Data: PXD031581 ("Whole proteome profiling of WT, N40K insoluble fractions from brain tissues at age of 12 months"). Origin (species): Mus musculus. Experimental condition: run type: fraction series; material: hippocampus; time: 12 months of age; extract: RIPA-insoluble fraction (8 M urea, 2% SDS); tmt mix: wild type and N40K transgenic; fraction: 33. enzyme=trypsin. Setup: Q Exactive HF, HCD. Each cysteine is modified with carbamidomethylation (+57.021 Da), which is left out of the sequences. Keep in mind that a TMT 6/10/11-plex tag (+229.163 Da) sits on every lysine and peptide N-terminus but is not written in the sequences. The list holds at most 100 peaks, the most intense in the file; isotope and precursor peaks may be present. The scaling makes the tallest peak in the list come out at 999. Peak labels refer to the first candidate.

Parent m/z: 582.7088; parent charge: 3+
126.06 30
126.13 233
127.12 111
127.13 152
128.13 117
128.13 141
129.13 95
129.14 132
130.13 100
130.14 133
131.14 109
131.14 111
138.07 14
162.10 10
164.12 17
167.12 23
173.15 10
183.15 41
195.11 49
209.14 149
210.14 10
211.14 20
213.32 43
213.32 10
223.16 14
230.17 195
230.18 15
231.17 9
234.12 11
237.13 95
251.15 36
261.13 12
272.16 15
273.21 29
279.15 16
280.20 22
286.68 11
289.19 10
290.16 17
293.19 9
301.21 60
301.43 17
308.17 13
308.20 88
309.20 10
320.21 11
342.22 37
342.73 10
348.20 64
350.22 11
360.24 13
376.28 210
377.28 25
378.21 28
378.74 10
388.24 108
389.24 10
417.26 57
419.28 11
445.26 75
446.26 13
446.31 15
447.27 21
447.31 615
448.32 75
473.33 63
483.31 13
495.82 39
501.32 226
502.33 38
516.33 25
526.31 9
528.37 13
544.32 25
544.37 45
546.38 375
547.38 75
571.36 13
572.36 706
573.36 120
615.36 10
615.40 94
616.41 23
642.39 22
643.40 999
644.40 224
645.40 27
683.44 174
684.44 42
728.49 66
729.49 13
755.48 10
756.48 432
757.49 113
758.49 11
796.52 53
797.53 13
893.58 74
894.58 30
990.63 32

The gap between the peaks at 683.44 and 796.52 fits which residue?
The distance between the peaks is 113.08, which fits the residue mass of leucine or isoleucine (L/I), 113.08.

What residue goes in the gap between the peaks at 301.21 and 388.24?
The interval measures 87.03 and matches serine (S), residue mass 87.03.

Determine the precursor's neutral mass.
1745.105 Da, calculated as (m/z − 1.00728) × 3.

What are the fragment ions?
376.28 → y1
447.31 → y2
546.38 → y3
683.44 → y4
342.22 → y4++
796.52 → y5
893.58 → y6
990.63 → y7
495.82 → y7++
301.21 → b1
388.24 → b2
501.32 → b3
572.36 → b4
643.40 → b5
756.48 → b6
528.37 → y3-H2O
483.31 → b3-H2O
273.21 → a1
360.24 → a2
473.33 → a3
544.37 → a4
615.40 → a5
728.49 → a6
167.12 → PP-CO internal
183.15 → LP-CO internal
195.11 → PP internal
209.14 → HV-CO internal
211.14 → LP internal
223.16 → LH-CO internal
237.13 → HV internal
251.15 → LH internal
272.16 → SLA internal
308.17 → HVA internal
308.20 → LPP internal
348.20 → PLH internal
350.22 → LHV internal
445.26 → PPLH internal
447.27 → PLHV internal
544.32 → PPLHV internal
615.36 → PPLHVA internal
230.17 → cleaved tag
126.13 → reporter
127.12 → reporter
127.13 → reporter
128.13 → reporter
128.13 → reporter
129.13 → reporter
129.14 → reporter
130.13 → reporter
130.14 → reporter
131.14 → reporter
131.14 → reporter
210.14 → HV-CO internal isotope
231.17 → cleaved tag isotope
309.20 → LPP internal isotope
342.73 → y4++ isotope
377.28 → y1 isotope
389.24 → b2 isotope
446.26 → PPLH internal isotope
448.32 → y2 isotope
502.33 → b3 isotope
547.38 → y3 isotope
573.36 → b4 isotope
616.41 → a5 isotope
644.40 → b5 isotope
645.40 → b5 2nd isotope
684.44 → y4 isotope
729.49 → a6 isotope
757.49 → b6 isotope
758.49 → b6 2nd isotope
797.53 → y5 isotope
894.58 → y6 isotope

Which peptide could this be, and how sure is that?
ASLAALPPLHVAK (firm)

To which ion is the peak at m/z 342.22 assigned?
m/z 342.22 is labelled y4++, which refers to the last 4 residues (HVAK), charge 2+.

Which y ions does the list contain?
y1, y2, y3, y4, y5, y6 and y7.